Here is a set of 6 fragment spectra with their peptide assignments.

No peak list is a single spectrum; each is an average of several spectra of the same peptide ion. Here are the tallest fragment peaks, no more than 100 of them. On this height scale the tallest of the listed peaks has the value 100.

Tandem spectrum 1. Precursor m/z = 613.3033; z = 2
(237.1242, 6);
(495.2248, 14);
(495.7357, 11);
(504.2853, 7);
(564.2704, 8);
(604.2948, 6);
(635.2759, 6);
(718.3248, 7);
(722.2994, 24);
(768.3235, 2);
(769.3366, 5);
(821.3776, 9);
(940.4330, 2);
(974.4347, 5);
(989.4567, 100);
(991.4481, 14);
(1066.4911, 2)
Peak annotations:
m/z 237.1242: b2
m/z 495.2248: y9++
m/z 504.2853: b5
m/z 604.2948: p-H2O++
m/z 635.2759: y5
m/z 722.2994: y6
m/z 821.3776: y7
m/z 989.4567: y9
Candidate sequences: {"VHPAVSMVDDR": "90%"}
Bonds covered: 4 of 10

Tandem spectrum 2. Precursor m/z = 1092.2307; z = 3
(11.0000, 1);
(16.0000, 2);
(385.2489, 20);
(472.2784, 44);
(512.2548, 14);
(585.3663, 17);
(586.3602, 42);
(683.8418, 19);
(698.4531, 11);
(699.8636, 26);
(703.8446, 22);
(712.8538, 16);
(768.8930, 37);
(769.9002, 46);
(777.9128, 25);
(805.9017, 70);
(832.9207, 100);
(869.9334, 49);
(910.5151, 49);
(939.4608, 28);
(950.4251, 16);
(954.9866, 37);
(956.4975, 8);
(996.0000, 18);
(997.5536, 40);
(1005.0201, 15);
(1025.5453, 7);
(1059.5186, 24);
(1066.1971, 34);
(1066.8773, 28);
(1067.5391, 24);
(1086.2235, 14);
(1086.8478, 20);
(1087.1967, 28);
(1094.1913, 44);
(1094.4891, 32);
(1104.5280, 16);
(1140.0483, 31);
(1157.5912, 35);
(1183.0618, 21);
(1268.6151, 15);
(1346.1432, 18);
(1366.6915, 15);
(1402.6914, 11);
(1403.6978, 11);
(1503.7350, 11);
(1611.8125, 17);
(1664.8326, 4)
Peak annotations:
m/z 385.2489: y3
m/z 472.2784: y4
m/z 585.3663: y5
m/z 683.8418: b12++
m/z 698.4531: y6
m/z 699.8636: y12++
m/z 703.8446: b13-NH3++
m/z 768.8930: b14++
m/z 805.9017: y14++
m/z 832.9207: b15++
m/z 869.9334: y15++
m/z 910.5151: y8
m/z 954.9866: y17++
m/z 996.0000: y18-NH3++
m/z 997.5536: y9
m/z 1059.5186: b19++
m/z 1086.2235: p-H2O+++
m/z 1157.5912: y10
m/z 1183.0618: b21++
m/z 1268.6151: y11-NH3
m/z 1366.6915: b12
m/z 1664.8326: b15
Candidate sequences: {"YLSPALHEIDQVGIQPDIQC[Carbamidomethyl]SPDILSLPR": "90%"}
Bonds covered: 11 of 28

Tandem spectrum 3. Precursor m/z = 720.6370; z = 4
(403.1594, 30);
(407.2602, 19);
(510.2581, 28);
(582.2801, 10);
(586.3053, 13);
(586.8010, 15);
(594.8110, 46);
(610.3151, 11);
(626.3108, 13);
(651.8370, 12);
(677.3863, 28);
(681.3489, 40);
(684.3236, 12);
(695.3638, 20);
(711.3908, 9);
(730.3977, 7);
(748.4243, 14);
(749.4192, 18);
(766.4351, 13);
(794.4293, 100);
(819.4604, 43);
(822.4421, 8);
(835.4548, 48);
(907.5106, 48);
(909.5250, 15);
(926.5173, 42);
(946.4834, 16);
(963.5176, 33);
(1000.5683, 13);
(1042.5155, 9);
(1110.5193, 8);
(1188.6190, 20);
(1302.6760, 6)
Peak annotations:
m/z 407.2602: y3
m/z 582.2801: PPQTSA internal
m/z 586.3053: y11-NH3++
m/z 586.8010: y11-NH3++ isotope
m/z 594.8110: y11++
m/z 610.3151: b6
m/z 651.8370: y12++
m/z 677.3863: y6
m/z 681.3489: b7
m/z 748.4243: y7
m/z 766.4351: a8
m/z 794.4293: b8
m/z 835.4548: y8
m/z 907.5106: b9
m/z 946.4834: y9-NH3
m/z 963.5176: y9
m/z 1188.6190: y11
m/z 1302.6760: y12
Candidate sequences: {"VPPQTSAIITNDGIGINPQQSAGNVFLK": "90%"}
Bonds covered: 11 of 27

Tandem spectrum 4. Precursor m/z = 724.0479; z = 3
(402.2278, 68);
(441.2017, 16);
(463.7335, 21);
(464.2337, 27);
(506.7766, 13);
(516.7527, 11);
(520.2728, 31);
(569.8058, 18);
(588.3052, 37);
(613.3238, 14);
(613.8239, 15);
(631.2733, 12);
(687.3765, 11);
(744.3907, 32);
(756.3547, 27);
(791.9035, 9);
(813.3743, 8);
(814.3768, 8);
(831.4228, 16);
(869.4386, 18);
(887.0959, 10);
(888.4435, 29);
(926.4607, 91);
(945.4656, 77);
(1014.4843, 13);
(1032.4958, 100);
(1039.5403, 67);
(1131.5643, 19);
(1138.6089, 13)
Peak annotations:
m/z 402.2278: y4
m/z 441.2017: b4
m/z 463.7335: b9++
m/z 464.2337: y10-H2O++
m/z 516.7527: y11++
m/z 520.2728: b10++
m/z 569.8058: b11++
m/z 588.3052: y5
m/z 613.3238: b12++
m/z 613.8239: y13-H2O++
m/z 687.3765: y6
m/z 744.3907: y7
m/z 756.3547: b7
m/z 791.9035: b17++
m/z 831.4228: y8
m/z 869.4386: b8
m/z 888.4435: y9
m/z 926.4607: b9
m/z 945.4656: y10
m/z 1014.4843: y11-H2O
m/z 1032.4958: y11
m/z 1039.5403: b10
m/z 1131.5643: y12
m/z 1138.6089: b11
Candidate sequences: {"TTHTPAFLGLVSGGSGVWPASK": "99%"}
Bonds covered: 13 of 21

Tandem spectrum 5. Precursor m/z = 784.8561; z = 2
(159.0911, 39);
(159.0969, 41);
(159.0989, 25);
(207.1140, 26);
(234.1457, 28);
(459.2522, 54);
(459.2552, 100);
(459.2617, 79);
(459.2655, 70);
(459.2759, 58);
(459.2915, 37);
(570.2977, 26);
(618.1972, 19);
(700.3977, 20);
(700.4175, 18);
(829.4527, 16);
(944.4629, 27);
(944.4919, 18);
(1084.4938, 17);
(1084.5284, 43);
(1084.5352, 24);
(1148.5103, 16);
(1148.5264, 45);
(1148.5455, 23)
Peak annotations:
m/z 159.0911: W immonium
m/z 207.1140: a2
m/z 234.1457: y2
m/z 459.2552: y4
m/z 570.2977: y5-NH3
m/z 700.3977: y6
m/z 829.4527: y7
m/z 944.4629: y8
m/z 1084.5284: y10-CH4SO
m/z 1148.5264: y10
Candidate sequences: {"YAWGM[Oxidation]DELQPQSK": "98%"}
Bonds covered: 6 of 12

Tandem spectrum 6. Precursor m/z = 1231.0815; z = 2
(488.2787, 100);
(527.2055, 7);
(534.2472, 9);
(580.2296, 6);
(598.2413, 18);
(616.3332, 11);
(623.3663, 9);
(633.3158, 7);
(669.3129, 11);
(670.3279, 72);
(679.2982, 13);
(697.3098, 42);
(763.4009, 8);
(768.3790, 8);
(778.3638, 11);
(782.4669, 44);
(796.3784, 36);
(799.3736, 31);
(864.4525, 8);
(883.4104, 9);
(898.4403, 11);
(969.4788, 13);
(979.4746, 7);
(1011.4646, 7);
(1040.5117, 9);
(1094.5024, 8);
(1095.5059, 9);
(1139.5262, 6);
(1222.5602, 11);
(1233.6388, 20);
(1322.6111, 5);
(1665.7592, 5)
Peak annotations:
m/z 488.2787: y4
m/z 527.2055: b4
m/z 580.2296: b5-H2O
m/z 598.2413: b5
m/z 616.3332: y5
m/z 669.3129: a6
m/z 679.2982: b6-H2O
m/z 697.3098: b6
m/z 763.4009: y6
m/z 768.3790: a7
m/z 778.3638: b7-H2O
m/z 796.3784: b7
m/z 864.4525: y7
m/z 883.4104: b8
m/z 979.4746: y8
m/z 1011.4646: b9
m/z 1094.5024: y9
m/z 1095.5059: y9 isotope
m/z 1139.5262: b10
m/z 1222.5602: p-NH3++
m/z 1322.6111: y11
m/z 1665.7592: y14
Candidate sequences: {"YTFDAVVSQQDLDDTFQPPFK": "99%"}
Bonds covered: 13 of 20

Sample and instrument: The sample comes from Zea mays. Which fragmentation method? CID.